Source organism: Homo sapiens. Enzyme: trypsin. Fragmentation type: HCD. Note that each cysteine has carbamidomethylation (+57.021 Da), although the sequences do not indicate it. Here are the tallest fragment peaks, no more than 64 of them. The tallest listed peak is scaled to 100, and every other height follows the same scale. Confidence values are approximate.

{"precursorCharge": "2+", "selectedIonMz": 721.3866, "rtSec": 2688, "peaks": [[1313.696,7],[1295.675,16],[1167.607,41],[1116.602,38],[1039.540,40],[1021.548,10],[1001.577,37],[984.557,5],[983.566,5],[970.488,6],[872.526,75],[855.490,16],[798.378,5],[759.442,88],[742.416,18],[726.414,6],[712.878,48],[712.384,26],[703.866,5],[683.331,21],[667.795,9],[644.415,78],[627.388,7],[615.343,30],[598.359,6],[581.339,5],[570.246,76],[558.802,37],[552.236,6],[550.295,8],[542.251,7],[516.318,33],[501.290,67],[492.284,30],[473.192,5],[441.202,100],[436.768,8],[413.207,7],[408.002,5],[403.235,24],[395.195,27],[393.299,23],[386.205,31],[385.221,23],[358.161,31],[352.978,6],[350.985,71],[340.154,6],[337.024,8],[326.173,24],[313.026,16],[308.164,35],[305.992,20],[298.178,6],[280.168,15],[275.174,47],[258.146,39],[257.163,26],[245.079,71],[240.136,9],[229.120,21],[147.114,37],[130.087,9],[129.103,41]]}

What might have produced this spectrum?
[Gln->pyro-Glu]-QTLDELDKLQQK
Confidence: 99%

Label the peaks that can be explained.
* 147.114 = y1
* 275.174 = y2
* 403.235 = y3
* 516.318 = y4
* 644.415 = y5
* 759.442 = y6
* 872.526 = y7
* 436.768 = y7 2+
* 1001.577 = y8
* 501.290 = y8 2+
* 1116.602 = y9
* 558.802 = y9 2+
* 615.343 = y10 2+
* 326.173 = b3
* 441.202 = b4
* 570.246 = b5
* 683.331 = b6
* 1039.540 = b9
* 1167.607 = b10
* 129.103 = y1-H2O
* 130.087 = y1-NH3
* 257.163 = y2-H2O
* 258.146 = y2-NH3
* 385.221 = y3-H2O
* 386.205 = y3-NH3
* 627.388 = y5-NH3
* 742.416 = y6-NH3
* 983.566 = y8-H2O
* 492.284 = y8-H2O 2+
* 550.295 = y9-NH3 2+
* 1313.696 = y11-NH3
* 308.164 = b3-H2O
* 552.236 = b5-H2O
* 298.178 = a3
* 413.207 = a4
* 542.251 = a5
* 712.384 = prec-H2O 2+
* 712.878 = prec-NH3 2+
* 229.120 = internal LD
* 245.079 = internal DE
* 340.154 = internal LDE-H2O
* 358.161 = internal LDE
* 473.192 = internal DELD

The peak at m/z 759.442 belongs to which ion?
The peak at m/z 759.442 comes from y6, that is, the last 6 residues (DKLQQK), charge 1+.